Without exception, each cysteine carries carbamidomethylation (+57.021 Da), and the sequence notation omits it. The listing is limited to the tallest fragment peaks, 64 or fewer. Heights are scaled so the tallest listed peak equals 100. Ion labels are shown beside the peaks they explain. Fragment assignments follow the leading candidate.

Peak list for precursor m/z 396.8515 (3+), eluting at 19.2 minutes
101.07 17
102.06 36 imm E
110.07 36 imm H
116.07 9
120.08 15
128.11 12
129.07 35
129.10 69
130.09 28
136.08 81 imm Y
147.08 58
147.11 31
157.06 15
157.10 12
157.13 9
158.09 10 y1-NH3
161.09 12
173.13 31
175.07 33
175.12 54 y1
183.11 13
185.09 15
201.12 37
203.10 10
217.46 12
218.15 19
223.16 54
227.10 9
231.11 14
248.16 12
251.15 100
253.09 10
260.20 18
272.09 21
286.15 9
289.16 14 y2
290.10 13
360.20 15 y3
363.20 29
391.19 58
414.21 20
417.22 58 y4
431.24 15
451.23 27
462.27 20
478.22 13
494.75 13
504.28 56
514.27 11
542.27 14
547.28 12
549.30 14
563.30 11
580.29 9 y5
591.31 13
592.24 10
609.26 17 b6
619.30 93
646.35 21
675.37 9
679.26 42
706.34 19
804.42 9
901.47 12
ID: VDHAGEYGANR
Estimated probability: 0.99
Calculated mass: 1187.5319 Da
Explained intensity: 20%
Backbone bonds with an ion: 5 of 10
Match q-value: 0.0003
Protein's organism: Homo sapiens
Measured neutral mass: 1187.533 Da
Order not shown by the fragments: V1-E6

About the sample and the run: The specimen is from Homo sapiens. Conditions of this sample: material: brain tissue; clinical group: idiopathic Parkinson's disease. Proteins were subjected to digestion with trypsin. Mass spectrometer: Q Exactive HF. Fragmentation method: HCD.